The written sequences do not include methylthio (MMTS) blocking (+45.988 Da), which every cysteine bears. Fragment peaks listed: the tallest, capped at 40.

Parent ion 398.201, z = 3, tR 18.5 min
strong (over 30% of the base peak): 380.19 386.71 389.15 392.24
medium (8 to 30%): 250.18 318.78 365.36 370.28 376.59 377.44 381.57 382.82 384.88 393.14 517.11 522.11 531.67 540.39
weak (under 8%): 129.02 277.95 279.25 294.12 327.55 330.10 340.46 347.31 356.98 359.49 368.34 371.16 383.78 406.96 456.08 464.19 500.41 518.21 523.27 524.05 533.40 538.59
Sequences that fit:
1. LKEEGNDLM(ox)K (confident, 99%)
Mods: oxidation on M9 | Formula: C49H85N13O19S | Cleavages seen: 5 of 9 | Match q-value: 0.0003 | Protein: SGTA homodimerisation domain-containing protein (sgt-1, Q21746) | Species: Caenorhabditis elegans | Observed mass: 1191.581 Da | Order not fixed by the main ion series: K2-E4, D7-L8, M9-K10
Interpreted peaks: b5++ = 279.25, y2 = 294.12, y5++ = 318.78, y6++ = 347.31, b7-H2O++ = 384.88, y3-H2O = 389.15, prec-H2O+++ = 392.24, b4 = 500.41, y4 = 522.11, y9++ = 540.39

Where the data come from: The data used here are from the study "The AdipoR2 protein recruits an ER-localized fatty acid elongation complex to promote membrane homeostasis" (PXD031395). The study's record names Caenorhabditis elegans and Homo sapiens. Recorded for this sample: material: whole worms; extract: anti-HA immunoprecipitate; method: Orbitrap Fusion, CID ion trap. The proteins had been digested by trypsin. Which fragmentation method? CID. Fragment m/z values are accurate only to about 0.5.